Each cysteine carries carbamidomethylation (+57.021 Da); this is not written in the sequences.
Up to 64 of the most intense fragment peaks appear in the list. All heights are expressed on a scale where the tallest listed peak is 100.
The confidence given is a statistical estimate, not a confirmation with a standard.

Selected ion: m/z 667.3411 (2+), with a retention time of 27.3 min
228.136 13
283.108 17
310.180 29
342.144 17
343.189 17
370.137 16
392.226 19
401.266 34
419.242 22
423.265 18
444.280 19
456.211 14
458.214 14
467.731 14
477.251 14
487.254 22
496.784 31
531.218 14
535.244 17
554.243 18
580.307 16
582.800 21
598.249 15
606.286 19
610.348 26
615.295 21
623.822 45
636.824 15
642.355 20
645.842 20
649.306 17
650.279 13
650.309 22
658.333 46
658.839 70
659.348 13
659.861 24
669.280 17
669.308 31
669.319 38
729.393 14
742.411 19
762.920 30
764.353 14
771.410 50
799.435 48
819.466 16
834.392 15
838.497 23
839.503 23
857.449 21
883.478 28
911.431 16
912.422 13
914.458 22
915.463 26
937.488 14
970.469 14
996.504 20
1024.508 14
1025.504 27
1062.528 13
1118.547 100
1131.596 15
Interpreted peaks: y2 at 310.18 | y3 at 423.27 | b9^2+ at 456.21 | b5 at 535.24 | y11^2+ at 623.82 | precursor-H2O^2+ at 658.33 | precursor-NH3^2+ at 658.84 | y6 at 742.41 | b8 at 764.35 | y7 at 799.44 | b9 at 911.43 | y8 at 914.46 | y8 13C at 915.46 | b10 at 1024.51 | y10 at 1118.55
Call: SKGFDGTAFIYK
How sure: 99%
Could also be: none in contention
Modifications: none
Elemental formula: C63H92N14O18
Monoisotopic mass: 1332.6714 Da
Matched intensity: 34%
Bonds covered: 8 of 11
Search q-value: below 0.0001
Precursor neutral mass: 1332.668 Da

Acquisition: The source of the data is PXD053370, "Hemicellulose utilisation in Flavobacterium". Species of origin: Flavobacterium sp. F52. The sample: strain: DSM2064 (UW101); material: whole cells; medium: minimal A medium with xyloglucan. The proteins had been digested by trypsin. Instrument = Orbitrap Fusion.